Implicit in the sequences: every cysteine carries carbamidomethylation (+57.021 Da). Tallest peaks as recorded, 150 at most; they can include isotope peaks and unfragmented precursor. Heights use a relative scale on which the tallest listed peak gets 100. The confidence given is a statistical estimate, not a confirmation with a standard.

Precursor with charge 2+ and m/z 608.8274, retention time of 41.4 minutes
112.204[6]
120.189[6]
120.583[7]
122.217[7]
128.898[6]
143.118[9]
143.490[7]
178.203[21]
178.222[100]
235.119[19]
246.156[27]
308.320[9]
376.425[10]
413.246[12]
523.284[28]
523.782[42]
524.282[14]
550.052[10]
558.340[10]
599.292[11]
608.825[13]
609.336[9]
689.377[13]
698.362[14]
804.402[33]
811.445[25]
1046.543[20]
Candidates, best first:
#1 VAK(gg)DMAAAAVR | 0.90
Mods: a diglycine remnant of ubiquitin on K3
Molecular formula: C50H89N17O16S
Precursor error: +0.7 ppm
Share of listed intensity explained: 34%
Bonds covered: 4 of 10
Observed mass: 1215.640 Da
Ion assignments: 558.340 y6+; 689.377 y7+; 804.402 y8+; 1046.543 y9+; 523.782 y9++; 413.246 b3+; 143.118 a2+; 608.825 p++; 524.282 y9++ isotope

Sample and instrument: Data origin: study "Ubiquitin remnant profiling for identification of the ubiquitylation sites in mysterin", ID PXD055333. The sample was taken from Homo sapiens. Experimental condition: strain: HEK293T; material: cells; genotype: mysterin RING finger mutant (H4014N) overexpression; extract: K-ε-GG ubiquitin remnant peptide enrichment. Digestion of the proteins employed trypsin. Mass spectrometer Orbitrap Fusion Lumos, fragmentation HCD.